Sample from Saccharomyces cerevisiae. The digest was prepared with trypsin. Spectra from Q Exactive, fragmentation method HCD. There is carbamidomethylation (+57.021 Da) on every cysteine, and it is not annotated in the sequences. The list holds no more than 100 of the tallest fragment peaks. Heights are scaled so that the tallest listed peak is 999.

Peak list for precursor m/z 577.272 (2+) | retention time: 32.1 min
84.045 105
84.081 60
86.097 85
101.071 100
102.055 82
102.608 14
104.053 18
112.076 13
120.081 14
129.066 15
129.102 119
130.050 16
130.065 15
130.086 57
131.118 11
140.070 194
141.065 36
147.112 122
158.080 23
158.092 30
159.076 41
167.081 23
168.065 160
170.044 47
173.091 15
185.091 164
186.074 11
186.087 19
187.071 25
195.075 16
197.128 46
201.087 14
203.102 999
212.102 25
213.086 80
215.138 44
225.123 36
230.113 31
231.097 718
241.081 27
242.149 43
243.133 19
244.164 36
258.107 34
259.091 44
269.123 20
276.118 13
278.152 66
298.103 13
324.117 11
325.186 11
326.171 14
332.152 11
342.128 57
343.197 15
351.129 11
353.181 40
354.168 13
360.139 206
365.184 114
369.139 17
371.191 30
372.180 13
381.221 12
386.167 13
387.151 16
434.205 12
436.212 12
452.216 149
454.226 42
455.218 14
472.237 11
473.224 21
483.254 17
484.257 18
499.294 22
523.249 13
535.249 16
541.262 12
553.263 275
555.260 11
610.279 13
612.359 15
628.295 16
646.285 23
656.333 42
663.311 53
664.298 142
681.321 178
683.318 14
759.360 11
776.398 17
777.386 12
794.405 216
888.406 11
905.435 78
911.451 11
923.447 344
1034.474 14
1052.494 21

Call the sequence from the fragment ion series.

The neutral mass calculated from the precursor m/z 577.272 and charge 2+ is 1152.529 Da.

y fragments, read from the C-terminus, starting with one water and one proton (19.018):
y1 147.112: +128.094 = K
y2 278.152: +131.040 = M
y3 365.184: +87.032 = S
y4 452.216: +87.032 = S
y5 553.263: +101.047 = T
y6 681.321: +128.058 = Q
y7 794.405: +113.084 = L/I
y8 923.447: +129.042 = E
y9 1052.494: +129.047 = E
MH+ minus the last y ion: 101.04 = T

b-ion ladder, read starting at the N-terminus, from a single proton (1.007):
b2 231.097: +230.090 = tentatively E + T, or M + V, order unknown
b3 360.139: +129.042 = E
b4 473.224: +113.085 = L/I

The peptide TEELQTSSMK is the match, with a theoretical mass of 1152.533 Da. The mass differences alone cannot distinguish L from I.

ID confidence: 0.99
Labelled peaks: a2 = 203.10, b2 = 231.10, y8 = 923.45, y5 = 553.26, y7 = 794.41, b3 = 360.14, y6 = 681.32, y4 = 452.22, y6-17 = 664.30, y1 = 147.11, y1-18 = 129.10, y3 = 365.18, immonium E-18 = 84.05, immonium Q = 101.07, immonium L/I = 86.10, immonium E = 102.06, b2-18 = 213.09, y8-18 = 905.44, y2 = 278.15, immonium K-17 = 84.08, y1-17 = 130.09, b3-18 = 342.13, y6-18 = 663.31, int EL-28 = 215.14, int EE = 259.09, int LQ = 242.15, int ELQ-18 = 353.18, int EL-18 = 225.12, int TSS-18 = 258.11, int QT = 230.11, int ELQ = 371.19, int EE-18 = 241.08, int QT-18 = 212.10, b4 = 473.22, y9 = 1052.49, int EL = 243.13, immonium M = 104.05, y7-18 = 776.40, y5-18 = 535.25, int LQT = 343.20, y9-18 = 1034.47, int TSS = 276.12, y7-17 = 777.39, y4-18 = 434.21, int LQT-18 = 325.19, int ELQT = 472.24